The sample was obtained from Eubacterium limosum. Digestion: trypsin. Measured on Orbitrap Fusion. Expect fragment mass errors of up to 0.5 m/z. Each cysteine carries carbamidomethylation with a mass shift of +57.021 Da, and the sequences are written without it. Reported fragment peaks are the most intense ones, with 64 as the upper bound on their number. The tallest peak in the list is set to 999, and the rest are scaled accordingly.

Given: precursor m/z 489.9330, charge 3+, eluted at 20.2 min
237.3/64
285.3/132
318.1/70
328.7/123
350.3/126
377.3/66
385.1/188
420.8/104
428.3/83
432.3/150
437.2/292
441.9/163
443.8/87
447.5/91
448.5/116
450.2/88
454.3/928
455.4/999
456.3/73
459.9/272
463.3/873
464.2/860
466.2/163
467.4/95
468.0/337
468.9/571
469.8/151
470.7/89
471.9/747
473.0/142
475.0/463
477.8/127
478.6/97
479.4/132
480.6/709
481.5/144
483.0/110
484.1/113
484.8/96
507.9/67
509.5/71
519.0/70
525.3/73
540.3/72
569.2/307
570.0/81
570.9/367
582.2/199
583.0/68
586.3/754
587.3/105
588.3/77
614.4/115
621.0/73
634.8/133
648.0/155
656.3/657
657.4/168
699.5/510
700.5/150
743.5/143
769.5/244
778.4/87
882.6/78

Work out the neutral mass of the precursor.
By the relation M = (m/z − 1.00728) × 3, M is 1466.777 Da.

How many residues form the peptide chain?
It contains 13 residues.

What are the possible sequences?
RGGAIMIISHQER
Probability correct: 99%
Runners-up: none close

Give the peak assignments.
b7^2	350.3
y6^2	385.1
y3	432.3
b5-H2O	437.2
b9^2	450.2
b5	455.4
b5 13C	456.3
p-H2O^3	484.1
b10^2	519.0
y4	569.2
b6	586.3
b6 13C	587.3
y5	656.3
y5 13C	657.4
b7	699.5
b7 13C	700.5
y6	769.5
y7	882.6

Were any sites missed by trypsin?
Cleavage was missed after R1, for a total of 1.

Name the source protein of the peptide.
ABC transporter ATP-binding protein (B2M23_00710, A0AAC9QR59), residues 184 to 196; number of other genes with the same peptide: 1.